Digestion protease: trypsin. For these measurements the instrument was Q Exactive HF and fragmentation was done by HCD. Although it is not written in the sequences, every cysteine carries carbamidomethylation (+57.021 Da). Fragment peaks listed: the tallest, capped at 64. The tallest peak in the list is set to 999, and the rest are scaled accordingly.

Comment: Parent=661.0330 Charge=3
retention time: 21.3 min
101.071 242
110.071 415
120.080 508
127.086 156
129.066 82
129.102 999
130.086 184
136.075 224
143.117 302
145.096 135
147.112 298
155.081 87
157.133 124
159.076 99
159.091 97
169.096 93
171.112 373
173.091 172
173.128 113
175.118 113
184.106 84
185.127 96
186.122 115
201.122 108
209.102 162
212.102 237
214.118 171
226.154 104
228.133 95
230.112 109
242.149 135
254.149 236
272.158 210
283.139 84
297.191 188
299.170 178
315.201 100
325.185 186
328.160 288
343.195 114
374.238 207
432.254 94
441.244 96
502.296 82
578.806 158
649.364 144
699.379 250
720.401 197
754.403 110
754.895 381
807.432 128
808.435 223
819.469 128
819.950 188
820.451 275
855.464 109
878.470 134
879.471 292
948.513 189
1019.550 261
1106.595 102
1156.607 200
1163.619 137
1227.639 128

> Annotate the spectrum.
129.102 y1-H2O, 120.080 Imm-F, 110.071 Imm-H, 754.895 y15-NH3^2, 171.112 b2, 143.117 a2, 147.112 y1, 820.451 y16^2 M+1, 1019.550 y10, 699.379 y14^2, 101.071 Imm-Q, 212.102 int GTA-H2O, 254.149 b3-H2O, 272.158 b3, 374.238 y4, 1156.607 y11, 720.401 y7, 948.513 y9, 819.950 y16^2, 325.185 y6^2, 130.086 y1-NH3, 299.170 int LQG, 173.091 int TA, 209.102 int AH, 578.806 y11^2, 649.364 y6, 145.096 int TA-CO, 242.149 int LQ, 819.469 y8, 1227.639 y12, 157.133 int AL-CO, 343.195 b4, 754.403 y15-H2O^2, 855.464 y17^2, 230.112 int GTA, 315.201 a4, 159.076 int GT, 185.127 int AL, 228.133 int GGL, 155.081 int TA-H2O, 502.296 y5

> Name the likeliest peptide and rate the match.
#1 LGTALQGLAHAEVAFQGGLK | secure

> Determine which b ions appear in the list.
b2, b3 and b4.

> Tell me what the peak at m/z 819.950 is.
It is y16^2 at m/z 819.950: the last 16 residues (LQGLAHAEVAFQGGLK), charge 2+.

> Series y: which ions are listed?
y1, y4, y5, y6, y7, y8, y9, y10, y11, y12, y14, y16 and y17.

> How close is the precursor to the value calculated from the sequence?
Calculated m/z: 661.0337; error: -1.1 ppm.